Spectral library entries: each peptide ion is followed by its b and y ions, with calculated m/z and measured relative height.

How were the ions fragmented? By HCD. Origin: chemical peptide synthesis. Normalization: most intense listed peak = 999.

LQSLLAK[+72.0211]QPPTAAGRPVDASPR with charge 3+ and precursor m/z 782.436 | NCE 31
175.119 148 y1
180.106 3 y3^2
242.150 386 b2
273.138 8 y5^2
329.182 314 b3
359.204 43 y3
371.198 6 y7^2
430.241 436 y4
442.266 69 b4
477.759 18 y9^2
545.268 12 y5
548.797 3 y11^2
555.350 42 b5
599.320 19 y12^2
626.387 41 b6
647.847 110 y13^2
660.880 10 b12^2
696.373 999 y14^2
741.389 84 y7
760.402 487 y15^2
826.503 3 b7
860.460 502 y16^2
895.979 979 y17^2
897.490 41 y8
952.521 424 y18^2
954.562 10 b8
1009.063 143 y19^2
1025.549 7 y10
1037.568 37 b20^2
1052.579 595 y20^2
1116.608 19 y21^2
1294.686 6 y13
1320.752 6 b12
1391.739 6 y14
1391.789 2 b13
1519.798 26 y15

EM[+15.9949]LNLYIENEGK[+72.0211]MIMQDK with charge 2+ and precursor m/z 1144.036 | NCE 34
262.140 395 y2
277.085 828 b2
390.198 403 y3
504.212 274 b4
521.239 999 y4
634.323 341 y5
765.363 736 y6
1022.486 475 b8
1022.501 475 y8
1265.572 806 b10
1265.586 806 y10
1394.629 767 y11
1507.713 716 y12
1670.776 539 y13

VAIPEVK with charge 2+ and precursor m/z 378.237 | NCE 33
147.113 163 y1
171.113 315 b2
236.642 30 y4^2
246.181 579 y2
284.197 9 b3
375.224 67 y3
472.277 999 y4
510.292 13 b5
585.361 139 y5
656.398 102 y6

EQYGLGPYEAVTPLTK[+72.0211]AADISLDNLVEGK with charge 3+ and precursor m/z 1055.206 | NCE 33
147.113 197 y1
204.134 554 y2
258.108 387 b2
333.177 620 y3
432.245 419 y4
444.245 79 y8^2
478.193 79 b4
545.329 143 y5
591.277 139 b5
648.299 134 b6
659.372 295 y6
774.399 495 y7
887.483 311 y8
974.515 999 y9
979.028 64 y18^2
1037.457 152 b9
1087.599 404 y10
1108.495 93 b10
1202.626 490 y11
1207.563 241 b11
1273.663 541 y12
1308.611 263 b12
1344.701 515 y13
1544.817 128 y14

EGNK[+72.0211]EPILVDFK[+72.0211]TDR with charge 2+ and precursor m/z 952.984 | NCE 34
175.119 567 y1
187.071 500 b2
301.114 77 b3
391.194 56 y3
501.230 131 b4
591.310 105 y4
630.273 68 b5
738.378 280 y5
853.405 183 y6
952.473 226 y7
1065.557 255 y8
1275.694 999 y10
1404.737 237 y11

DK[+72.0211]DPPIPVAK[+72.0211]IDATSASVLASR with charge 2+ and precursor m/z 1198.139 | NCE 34
175.119 59 y1
262.151 33 y2
316.150 45 b2
333.188 47 y3
431.177 137 b3
446.272 54 y4
528.230 69 b4
545.341 16 y5
625.283 103 b5
632.373 33 y6
703.410 23 y7
738.367 131 b6
790.442 48 y8
829.460 50 y16^2
835.420 19 b7
891.489 69 y9
962.527 245 y10
983.054 453 y19^2
1005.525 19 b9
1077.553 198 y11
1190.638 199 y12
1205.641 19 b10
1390.754 127 y13
1461.791 188 y14
1560.859 37 y15
1657.912 999 y16
1770.996 19 y17
1868.049 62 y18
1965.102 21 y19

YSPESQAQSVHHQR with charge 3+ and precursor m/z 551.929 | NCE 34
175.119 141 y1
251.103 232 b2
289.151 139 y4^2
303.178 260 y2
440.236 451 y3
481.749 200 y8^2
545.779 101 y9^2
577.295 485 y4
589.295 999 y10^2
653.816 406 y11^2
676.364 118 y5
702.342 592 y12^2
745.858 73 y13^2
763.396 348 y6
891.454 247 y7
962.492 263 y8
1090.550 63 y9
1177.582 156 y10

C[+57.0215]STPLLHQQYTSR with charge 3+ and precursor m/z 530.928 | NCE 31
175.119 999 y1
248.070 413 b2
262.151 68 y2
349.118 236 b3
363.199 158 y3
391.693 104 y6^2
405.202 239 b7^2
446.170 13 b4
460.223 412 y7^2
469.232 150 b8^2
516.765 108 y8^2
526.262 165 y4
621.833 979 y10^2
654.321 346 y5
672.357 601 y11^2
782.379 584 y6
919.438 434 y7
1032.522 153 y8
1145.606 17 y9

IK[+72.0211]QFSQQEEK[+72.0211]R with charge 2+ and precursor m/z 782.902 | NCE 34
175.119 170 y1
314.207 504 b2
375.235 186 y2
442.266 169 b3
504.278 104 y3
589.334 23 b4
633.320 121 y4
726.360 21 y10^2
761.379 163 y5
889.437 184 y6
976.469 548 y7
1123.538 821 y8
1251.596 999 y9
1451.713 40 y10

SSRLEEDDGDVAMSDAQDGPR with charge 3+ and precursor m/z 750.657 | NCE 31
165.100 23 y3^2
166.090 32 b3^2
175.071 44 b2
175.119 749 y1
272.172 239 y2
322.162 8 y6^2
329.193 586 y3
331.172 138 b3
351.674 32 b6^2
409.188 32 b7^2
423.191 9 y8^2
444.220 259 y4
466.701 112 b8^2
488.711 157 y9^2
495.212 79 b9^2
524.230 45 y10^2
552.726 516 b10^2
572.279 83 y5
573.299 111 b5
602.260 277 b11^2
643.316 313 y6
702.342 228 b6
717.302 42 y14^2
758.343 254 y7
817.369 63 b7
845.375 742 y8
932.396 124 b8
976.415 615 y9
989.417 7 b9
1047.452 272 y10
1104.444 999 b10
1146.521 47 y11
1203.512 38 b11
1274.550 326 b12
1405.590 94 b13

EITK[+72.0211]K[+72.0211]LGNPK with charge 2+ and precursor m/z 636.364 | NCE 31
147.113 421 y1
243.134 227 b2
244.166 834 y2
344.182 30 b3
358.208 175 y3
364.719 17 y6^2
415.230 629 y4
464.777 204 y7^2
515.301 502 y8^2
528.314 695 y5
544.298 143 b4
563.311 13 b9^2
728.430 999 y6
857.498 29 b6
928.546 304 y7
1028.562 6 b8
1029.594 595 y8
1125.615 60 b9
1142.678 12 y9

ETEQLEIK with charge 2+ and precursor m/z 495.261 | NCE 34
147.113 976 y1
231.098 171 b2
260.197 999 y2
389.239 362 y3
502.324 572 y4
601.283 35 b5
630.382 356 y5
759.425 481 y6
860.472 112 y7